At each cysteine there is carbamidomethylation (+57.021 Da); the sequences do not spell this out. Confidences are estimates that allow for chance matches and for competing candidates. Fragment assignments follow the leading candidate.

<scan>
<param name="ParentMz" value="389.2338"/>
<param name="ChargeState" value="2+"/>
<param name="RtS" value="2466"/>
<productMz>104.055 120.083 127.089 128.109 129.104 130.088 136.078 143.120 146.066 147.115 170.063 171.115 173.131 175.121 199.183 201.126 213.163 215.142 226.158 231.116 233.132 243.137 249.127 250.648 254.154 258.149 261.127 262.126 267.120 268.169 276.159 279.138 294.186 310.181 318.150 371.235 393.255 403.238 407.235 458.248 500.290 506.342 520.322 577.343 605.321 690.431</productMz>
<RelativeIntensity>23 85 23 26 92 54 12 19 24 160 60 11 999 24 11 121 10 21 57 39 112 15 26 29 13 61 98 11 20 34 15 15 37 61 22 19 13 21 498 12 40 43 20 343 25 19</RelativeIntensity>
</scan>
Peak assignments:
y1-H2O	129.104
y1-NH3	130.088
immonium Y	136.078
int LG-CO	143.120
y1	147.115
int LG	171.115
a2	173.131
b2	201.126
int PY-CO	233.132
b3	258.149
int PY	261.127
int GLP	268.169
y2	310.181
b4	371.235
y3	407.235
y4	520.322
y5	577.343
y6	690.431
Likeliest peptide: SLGLPYK - high, 99%
Molecular formula: C37H60N8O10
Monoisotopic mass: 776.4432 Da
Bonds covered: 6 of 6
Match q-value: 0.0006
Precursor neutral mass: 776.453 Da
Stretches of unproven order: none

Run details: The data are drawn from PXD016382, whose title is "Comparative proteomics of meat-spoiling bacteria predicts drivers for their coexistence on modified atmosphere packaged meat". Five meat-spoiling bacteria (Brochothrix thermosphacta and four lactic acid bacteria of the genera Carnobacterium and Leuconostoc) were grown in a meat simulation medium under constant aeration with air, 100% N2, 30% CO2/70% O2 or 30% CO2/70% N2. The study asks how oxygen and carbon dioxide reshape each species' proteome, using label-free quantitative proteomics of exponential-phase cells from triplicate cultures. Conditions of this sample: material: bacterial cells; medium: meat simulation medium; time: exponential growth phase. The digestion used trypsin. The instrument in this experiment was Q Exactive HF-X; ions were fragmented by HCD.